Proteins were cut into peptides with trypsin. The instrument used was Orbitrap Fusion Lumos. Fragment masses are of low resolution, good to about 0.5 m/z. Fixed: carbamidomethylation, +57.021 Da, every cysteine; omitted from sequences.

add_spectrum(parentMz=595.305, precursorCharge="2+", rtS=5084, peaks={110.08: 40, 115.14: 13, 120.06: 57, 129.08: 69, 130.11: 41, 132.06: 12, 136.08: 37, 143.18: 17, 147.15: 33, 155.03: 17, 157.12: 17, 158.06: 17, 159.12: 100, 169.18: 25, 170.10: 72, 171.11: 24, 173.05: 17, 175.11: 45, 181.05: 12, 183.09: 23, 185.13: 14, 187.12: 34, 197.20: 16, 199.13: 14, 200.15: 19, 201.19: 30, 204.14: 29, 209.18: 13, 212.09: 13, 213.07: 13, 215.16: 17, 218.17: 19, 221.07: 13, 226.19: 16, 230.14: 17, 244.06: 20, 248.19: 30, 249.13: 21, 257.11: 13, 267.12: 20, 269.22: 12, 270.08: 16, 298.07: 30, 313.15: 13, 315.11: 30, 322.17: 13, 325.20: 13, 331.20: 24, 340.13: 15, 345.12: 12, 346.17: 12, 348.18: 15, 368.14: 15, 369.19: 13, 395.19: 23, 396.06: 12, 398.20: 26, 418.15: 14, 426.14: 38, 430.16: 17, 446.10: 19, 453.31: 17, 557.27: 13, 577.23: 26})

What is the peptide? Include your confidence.
WQAGADMVLAK
Est. probability: 99%

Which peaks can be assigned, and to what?
* 147.15 = y1
* 218.17 = y2
* 331.20 = y3
* 430.16 = y4
* 315.11 = b2
* 129.08 = y1-H2O
* 200.15 = y2-H2O
* 313.15 = y3-H2O
* 298.07 = b2-NH3
* 368.14 = b3-H2O
* 426.14 = b4-NH3

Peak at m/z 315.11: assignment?
m/z 315.11 is due to b2, that is, the first 2 residues (WQ), charge 1+.

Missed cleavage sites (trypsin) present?
Missed sites: 0.

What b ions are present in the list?
b2.